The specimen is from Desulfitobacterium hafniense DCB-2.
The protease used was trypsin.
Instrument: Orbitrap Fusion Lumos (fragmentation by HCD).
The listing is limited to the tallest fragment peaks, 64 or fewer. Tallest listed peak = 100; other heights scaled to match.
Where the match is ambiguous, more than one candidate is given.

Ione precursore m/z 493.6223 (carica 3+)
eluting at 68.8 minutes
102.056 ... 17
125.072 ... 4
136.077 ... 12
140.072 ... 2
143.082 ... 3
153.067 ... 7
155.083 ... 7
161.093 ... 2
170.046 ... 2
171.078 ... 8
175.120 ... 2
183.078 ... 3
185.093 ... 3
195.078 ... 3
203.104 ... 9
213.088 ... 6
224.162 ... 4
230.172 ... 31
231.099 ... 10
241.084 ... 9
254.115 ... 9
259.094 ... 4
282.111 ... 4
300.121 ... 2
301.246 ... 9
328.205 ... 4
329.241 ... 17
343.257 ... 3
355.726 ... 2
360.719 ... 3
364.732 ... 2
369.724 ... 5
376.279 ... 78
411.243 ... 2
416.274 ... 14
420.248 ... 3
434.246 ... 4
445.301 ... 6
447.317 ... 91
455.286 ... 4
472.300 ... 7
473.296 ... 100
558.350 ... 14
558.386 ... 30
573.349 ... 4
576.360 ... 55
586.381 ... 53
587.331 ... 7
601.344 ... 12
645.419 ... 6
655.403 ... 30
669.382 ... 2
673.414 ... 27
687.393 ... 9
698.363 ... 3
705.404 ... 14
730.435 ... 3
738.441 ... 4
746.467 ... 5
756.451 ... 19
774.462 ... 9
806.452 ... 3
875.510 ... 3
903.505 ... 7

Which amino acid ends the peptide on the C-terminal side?
Lysine, i.e. K.

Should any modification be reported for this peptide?
Yes, record a TMT 6/10/11-plex tag on the N-terminus and a TMT 6/10/11-plex tag on K10.

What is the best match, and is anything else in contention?
(+229.16)-VSGLSTEEAK(+229.16) [firm]

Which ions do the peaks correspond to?
376.28 = y1 +K(+229.16), 447.32 = y2 +A, 224.16 = y2(2+), 576.36 = y3 +E, 705.40 = y4 +E, 806.45 = y5 +T, 329.24 = b1 +(+229.16)-V, 416.27 = b2 +S, 473.30 = b3 +G, 586.38 = b4 +L, 673.41 = b5 +S, 774.46 = b6 +T, 903.51 = b7 +E, 558.35 = y3-H2O, 687.39 = y4-H2O, 455.29 = b3-H2O, 655.40 = b5-H2O, 756.45 = b6-H2O, 301.25 = a1, 445.30 = a3, 558.39 = a4, 645.42 = a5, 746.47 = a6, 875.51 = a7, 203.10 = int TE-CO, 213.09 = int TE-H2O, 231.10 = int TE, 241.08 = int EE-H2O, 259.09 = int EE, 102.06 = imm. E, 230.17 = tag ion

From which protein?
Ribonuclease Y (rny, Q24W62), residues 151 to 160.